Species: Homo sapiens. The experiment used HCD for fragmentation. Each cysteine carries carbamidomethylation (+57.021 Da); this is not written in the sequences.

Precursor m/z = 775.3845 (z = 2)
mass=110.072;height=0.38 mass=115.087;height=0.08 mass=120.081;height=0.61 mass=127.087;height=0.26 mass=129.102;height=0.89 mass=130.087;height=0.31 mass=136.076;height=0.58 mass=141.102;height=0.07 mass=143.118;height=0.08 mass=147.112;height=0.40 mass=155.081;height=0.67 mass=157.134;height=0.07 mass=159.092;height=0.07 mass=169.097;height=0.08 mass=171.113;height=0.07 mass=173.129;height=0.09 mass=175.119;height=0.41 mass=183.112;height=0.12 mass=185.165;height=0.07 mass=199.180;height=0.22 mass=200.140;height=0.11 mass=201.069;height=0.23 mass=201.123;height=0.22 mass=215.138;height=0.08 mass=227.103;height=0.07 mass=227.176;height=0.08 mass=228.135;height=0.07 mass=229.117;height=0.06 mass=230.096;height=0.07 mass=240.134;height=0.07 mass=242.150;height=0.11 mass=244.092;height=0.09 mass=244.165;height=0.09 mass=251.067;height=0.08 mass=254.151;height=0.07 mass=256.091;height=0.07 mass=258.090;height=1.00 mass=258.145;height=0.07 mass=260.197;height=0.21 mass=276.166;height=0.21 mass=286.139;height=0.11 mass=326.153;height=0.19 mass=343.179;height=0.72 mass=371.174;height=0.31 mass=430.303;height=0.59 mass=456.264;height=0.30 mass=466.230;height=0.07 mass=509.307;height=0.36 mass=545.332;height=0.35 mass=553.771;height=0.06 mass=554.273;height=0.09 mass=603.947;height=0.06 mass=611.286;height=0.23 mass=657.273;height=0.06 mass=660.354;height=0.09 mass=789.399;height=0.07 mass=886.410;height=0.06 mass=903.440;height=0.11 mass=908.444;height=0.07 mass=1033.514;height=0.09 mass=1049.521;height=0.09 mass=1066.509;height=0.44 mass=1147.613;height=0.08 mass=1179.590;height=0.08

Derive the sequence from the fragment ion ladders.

The neutral mass of the precursor (m/z 775.3845, 2+) is 1548.754 Da.

With water plus a proton (19.018) as the starting point, the y ladder from the C-terminus reads:
y1 147.112: +128.094 = K
y2 260.197: +113.085 = L/I
y4 430.303: +170.106 = a mass that would fit A + V, or G + L/I
y5 545.332: +115.029 = perhaps D
y6 660.354: +115.022 = D
y7 789.399: +129.045 = E
y8 903.440: +114.041 = N
y9 1066.509: +163.069 = Y
y10 1179.590: +113.081 = L/I
From the final y ion to the full peptide (MH+): 370.17 = a gap (residues unknown)

b-ion series, N-terminus onward, starting at 1.007 (a proton):
b2 258.090: +257.083 = a mass that would fit C(+57.02) + P, or E + Q
b3 371.174: +113.084 = L/I

So far the sequence reads <gap 257.083>LLYNED<gap 115.029><gap 170.106>LK, with masses in place of the unread parts. L is written for L/I.

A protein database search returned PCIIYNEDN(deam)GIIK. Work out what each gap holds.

257.083 Da is PC(cam), whose residues add up to 257.083.
115.029 Da is N(deam), whose residues add up to 115.027.
170.106 Da is GI, whose residues add up to 170.106.
Its calculated mass is 1548.749 Da, and the precursor gives 1548.754.

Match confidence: firm
Fragment matches: y1 = 147.11; y2 = 260.20; y4 = 430.30; y5 = 545.33; y6 = 660.35; y7 = 789.40; y8 = 903.44; y9 = 1066.51; y10 = 1179.59; b2 = 258.09; b3 = 371.17; y1-H2O = 129.10; y1-NH3 = 130.09; y8-NH3 = 886.41; a2 = 230.10; a3 = 343.18; int. GI-CO = 143.12; int. GI = 171.11; int. II-CO = 199.18; int. II = 227.18; int. NE = 244.09; int. N(deam)GI = 286.14; Imm-Y = 136.08